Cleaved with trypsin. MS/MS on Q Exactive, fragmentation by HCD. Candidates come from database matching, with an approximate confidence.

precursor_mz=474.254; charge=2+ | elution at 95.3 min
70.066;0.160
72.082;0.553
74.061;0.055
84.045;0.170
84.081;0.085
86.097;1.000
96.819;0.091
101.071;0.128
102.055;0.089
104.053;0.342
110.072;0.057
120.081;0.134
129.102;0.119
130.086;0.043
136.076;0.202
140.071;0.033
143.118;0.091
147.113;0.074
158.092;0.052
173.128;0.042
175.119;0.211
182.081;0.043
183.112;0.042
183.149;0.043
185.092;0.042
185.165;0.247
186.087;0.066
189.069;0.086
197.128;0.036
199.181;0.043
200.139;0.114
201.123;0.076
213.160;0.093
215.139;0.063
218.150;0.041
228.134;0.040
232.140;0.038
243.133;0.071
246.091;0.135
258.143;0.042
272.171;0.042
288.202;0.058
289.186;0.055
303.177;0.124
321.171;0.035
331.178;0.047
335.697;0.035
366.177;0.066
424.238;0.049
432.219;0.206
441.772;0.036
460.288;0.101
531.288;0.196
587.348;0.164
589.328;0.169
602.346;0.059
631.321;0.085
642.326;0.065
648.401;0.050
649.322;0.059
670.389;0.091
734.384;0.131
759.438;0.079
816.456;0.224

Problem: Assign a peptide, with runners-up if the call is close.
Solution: MGGLETAIR (prob. 0.99)

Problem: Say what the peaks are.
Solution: {"175.119": "y1 +R", "288.202": "y2 +I", "460.288": "y4 +TA", "589.328": "y5 +E", "759.438": "y7 +GL", "816.456": "y8 +G", "189.069": "b2 +MG", "246.091": "b3 +G", "158.092": "y1-NH3", "228.134": "GGL internal", "74.061": "imm(T)", "84.045": "imm(E-H2O)", "86.097": "imm(L/I)", "102.055": "imm(E)", "104.053": "imm(M)"}
Probably co-isolated: LDHPVSLQVEAGR, 3+, precursor 474.26. Ions: y2 232.140, y3 303.177, b3 366.177, y4 432.219, y5 531.288